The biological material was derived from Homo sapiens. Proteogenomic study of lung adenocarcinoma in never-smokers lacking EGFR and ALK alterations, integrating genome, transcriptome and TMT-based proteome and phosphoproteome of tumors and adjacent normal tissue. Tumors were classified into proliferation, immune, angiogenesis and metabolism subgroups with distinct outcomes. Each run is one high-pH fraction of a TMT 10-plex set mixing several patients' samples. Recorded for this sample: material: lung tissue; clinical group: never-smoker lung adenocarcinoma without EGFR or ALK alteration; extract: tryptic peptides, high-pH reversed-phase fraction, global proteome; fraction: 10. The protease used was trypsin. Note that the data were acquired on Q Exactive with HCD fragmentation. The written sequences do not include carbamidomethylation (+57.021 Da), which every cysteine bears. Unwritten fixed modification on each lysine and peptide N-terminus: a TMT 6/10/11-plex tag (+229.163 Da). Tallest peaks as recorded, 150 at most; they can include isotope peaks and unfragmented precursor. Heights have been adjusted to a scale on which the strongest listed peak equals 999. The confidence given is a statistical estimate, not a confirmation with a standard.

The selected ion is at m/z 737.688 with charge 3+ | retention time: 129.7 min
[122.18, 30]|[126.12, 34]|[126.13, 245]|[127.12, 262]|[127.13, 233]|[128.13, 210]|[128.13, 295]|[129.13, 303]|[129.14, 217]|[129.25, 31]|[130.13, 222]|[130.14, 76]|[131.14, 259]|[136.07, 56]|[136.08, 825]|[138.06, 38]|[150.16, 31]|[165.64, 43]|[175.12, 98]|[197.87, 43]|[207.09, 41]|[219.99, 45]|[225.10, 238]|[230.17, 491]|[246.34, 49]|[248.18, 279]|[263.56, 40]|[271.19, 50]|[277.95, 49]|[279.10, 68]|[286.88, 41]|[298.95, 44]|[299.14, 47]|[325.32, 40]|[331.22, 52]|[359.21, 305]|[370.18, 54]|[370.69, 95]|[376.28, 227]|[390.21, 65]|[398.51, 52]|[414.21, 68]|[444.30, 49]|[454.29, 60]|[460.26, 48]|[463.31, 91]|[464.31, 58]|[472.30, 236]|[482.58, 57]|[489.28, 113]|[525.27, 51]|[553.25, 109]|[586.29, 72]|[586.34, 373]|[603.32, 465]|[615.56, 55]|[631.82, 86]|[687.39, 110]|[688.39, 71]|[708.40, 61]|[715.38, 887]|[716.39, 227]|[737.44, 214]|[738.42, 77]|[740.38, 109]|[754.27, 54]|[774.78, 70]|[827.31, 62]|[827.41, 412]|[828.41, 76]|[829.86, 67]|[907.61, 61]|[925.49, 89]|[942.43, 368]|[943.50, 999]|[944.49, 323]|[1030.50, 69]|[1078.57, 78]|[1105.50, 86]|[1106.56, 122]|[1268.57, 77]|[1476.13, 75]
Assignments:
175.12: y1
390.21: y3
489.28: y4
603.32: y5
740.38: y6
370.69: y6++
827.41: y7
414.21: y7++
942.43: y8
1105.50: y9
553.25: y9++
1268.57: y10
359.21: b1
472.30: b2
586.34: b3
715.38: b4
943.50: b6
1106.56: b7
586.29: y5-NH3
454.29: b2-H2O
925.49: b6-H2O
331.22: a1
444.30: a2
687.39: a4
207.09: internal SH-H2O
225.10: internal SH
279.10: internal DY
136.08: Imm-Y
230.17: intact tag
126.12: reporter ion
126.13: reporter ion
127.12: reporter ion
127.13: reporter ion
128.13: reporter ion
128.13: reporter ion
129.13: reporter ion
129.14: reporter ion
130.13: reporter ion
130.14: reporter ion
131.14: reporter ion
688.39: a4 13C
716.39: b4 13C
828.41: y7 13C
944.49: b6 13C
Sequence: ELNELDYYDSHNVNTR (0.99)
Mods: only the fixed ones
Matched intensity: 79%
Bond coverage: 13 of 15
Source protein: Alpha-actinin-4 (ACTN4, O43707)
Protein's organism: Homo sapiens
Measured neutral mass: 2210.042 Da
Specificity: one end was not made by the enzyme
Order not shown by the fragments: L5-D6, N14-T15